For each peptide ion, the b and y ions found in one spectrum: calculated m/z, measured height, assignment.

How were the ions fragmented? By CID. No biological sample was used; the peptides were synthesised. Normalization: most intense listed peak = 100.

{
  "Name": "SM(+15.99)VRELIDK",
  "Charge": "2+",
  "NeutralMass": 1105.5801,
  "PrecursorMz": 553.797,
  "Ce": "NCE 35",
  "Mz": [235.075,262.140,334.143,375.224,387.229,423.231,436.764,480.745,488.308,490.244,510.281,617.350,619.287,732.371,773.452,845.455,872.520,960.482],
  "I": [4,44,1,14,1,2,5,7,23,6,4,4,22,32,2,98,9,100],
  "ion": ["b2","y2","b3","y3","y6²⁺","b7²⁺","y7²⁺","b8²⁺","y4","b4","y8²⁺","y5","b5","b6","y6","b7","y7","b8"]
}

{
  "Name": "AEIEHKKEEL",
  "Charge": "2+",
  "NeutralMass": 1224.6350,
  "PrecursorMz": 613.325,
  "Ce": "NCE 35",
  "Mz": [201.087,261.145,314.171,390.187,392.222,418.735,443.214,456.743,483.256,513.285,518.282,547.777,577.806,580.273,646.377,708.367,783.436,836.462,912.479,965.505,1025.563],
  "I": [11,2,7,1,9,3,5,9,17,100,19,81,7,18,22,21,34,10,15,8,9],
  "ion": ["b2","y2","b3","y3","y6²⁺","b7²⁺","b4","y7²⁺","b8²⁺","y8²⁺","y4","b9²⁺","y9²⁺","b5","y5","b6","y6","b7","y7","b8","y8"]
}

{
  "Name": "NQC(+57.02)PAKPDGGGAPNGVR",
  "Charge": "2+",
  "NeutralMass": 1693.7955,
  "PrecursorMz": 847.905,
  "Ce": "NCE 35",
  "Mz": [243.109,274.187,331.209,403.139,445.252,456.206,498.746,500.192,513.227,541.738,542.305,562.794,571.229,577.256,613.342,646.839,670.363,699.324,726.854,727.385,784.406,796.377,899.433,911.404,968.425,996.486,1025.447,1082.468,1124.581,1153.505,1195.618,1250.558,1292.671,1364.601,1421.623,1452.701,1520.691],
  "I": [1,1,37,29,1,1,1,1,1,1,7,3,8,1,2,5,3,10,33,33,58,5,3,57,2,100,2,1,7,12,3,3,30,2,1,3,3],
  "ion": ["b2","y2","y3","b3","y4","b8²⁺","y11²⁺","b4","b10²⁺","b11²⁺","y5","y12²⁺","b5","b12²⁺","y6","y14²⁺","y7","b6","y15²⁺","y8","y9","b7","y10","b8","b9","y11","b10","b11","y12","b12","y13","b13","y14","b14","b15","y15","b16"]
}

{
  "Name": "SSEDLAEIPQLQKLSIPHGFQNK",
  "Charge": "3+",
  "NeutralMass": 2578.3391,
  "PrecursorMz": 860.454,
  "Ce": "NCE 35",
  "Mz": [261.156,297.156,304.114,389.214,414.212,419.141,514.270,532.225,536.283,593.304,603.262,634.859,730.363,732.305,755.430,819.460,820.430,827.416,845.389,867.986,876.973,924.528,925.499,940.500,942.441,989.049,994.028,1022.539,1024.568,1027.532,1070.500,1081.110,1096.073,1138.624,1140.616,1160.103,1183.584,1203.145,1246.661,1268.711,1311.643,1396.770,1439.738,1509.854,1552.822,1734.965,1752.938,1849.991],
  "I": [1,1,1,1,5,4,7,7,2,9,6,4,8,17,7,7,8,71,21,25,3,51,7,5,1,75,4,2,100,12,2,11,2,16,7,4,1,5,2,2,2,2,1,2,1,1,2,1],
  "ion": ["y2","y5²⁺","b3","y3","y7²⁺","b4","y9²⁺","b5","y4","y5","b6","y11²⁺","y6","b7","y13²⁺","y14²⁺","b15²⁺","y7","b8","y15²⁺","b16²⁺","y16²⁺","b17²⁺","y8","b9","y17²⁺","b18²⁺","b19²⁺","y18²⁺","y9","b10","y19²⁺","b20²⁺","y20²⁺","y10","b21²⁺","b11","y21²⁺","y22²⁺","y11","b12","y12","b13","y13","b14","y15","b16","b17"]
}

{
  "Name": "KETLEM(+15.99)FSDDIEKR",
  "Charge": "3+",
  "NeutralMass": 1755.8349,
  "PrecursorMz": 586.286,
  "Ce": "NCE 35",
  "Mz": [175.119,180.100,216.632,236.642,258.145,273.174,301.163,303.214,330.687,359.193,374.681,388.201,432.257,448.215,472.277,491.731,505.251,545.341,549.245,578.769,601.319,606.758,643.290,660.367,663.300,699.832,727.821,748.355,750.356,775.394,814.877,862.427,895.423,982.455,1009.495,1097.482,1156.530,1212.509,1285.573,1325.593,1454.635],
  "I": [3,1,1,1,3,6,1,25,14,2,4,4,19,1,4,4,8,9,1,7,5,2,9,12,2,9,6,8,58,17,100,15,4,1,5,4,1,4,1,1,1],
  "ion": ["y1","b3²⁺","y3²⁺","b4²⁺","b2","y4²⁺","b5²⁺","y2","y5²⁺","b3","b6²⁺","y6²⁺","y3","b7²⁺","b4","b8²⁺","y8²⁺","y4","b9²⁺","y9²⁺","b5","b10²⁺","y10²⁺","y5","b11²⁺","y11²⁺","b12²⁺","b6","y12²⁺","y6","y13²⁺","y7","b7","b8","y8","b9","y9","b10","y10","b11","b12"]
}

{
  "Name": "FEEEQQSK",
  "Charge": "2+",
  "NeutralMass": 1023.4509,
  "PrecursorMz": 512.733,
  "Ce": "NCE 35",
  "Mz": [147.113,234.145,277.118,310.156,362.203,406.161,439.199,490.262,535.203,619.305,663.262,748.347,791.321,877.390,878.353],
  "I": [2,6,47,1,6,11,4,31,5,22,5,100,5,13,8],
  "ion": ["y1","y2","b2","y5²⁺","y3","b3","y7²⁺","y4","b4","y5","b5","y6","b6","y7","b7"]
}

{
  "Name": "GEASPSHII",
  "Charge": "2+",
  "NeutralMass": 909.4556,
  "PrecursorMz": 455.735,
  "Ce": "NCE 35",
  "Mz": [132.102,187.071,235.142,245.186,258.108,283.668,327.184,333.646,345.140,362.703,382.245,390.188,442.193,469.277,529.225,566.330,653.362,666.284,724.399,779.368],
  "I": [1,45,1,2,23,7,13,1,52,17,2,8,3,3,2,100,50,2,73,10],
  "ion": ["y1","b2","y4²⁺","y2","b3","y5²⁺","y6²⁺","b7²⁺","b4","y7²⁺","y3","b8²⁺","b5","y4","b6","y5","y6","b7","y7","b8"]
}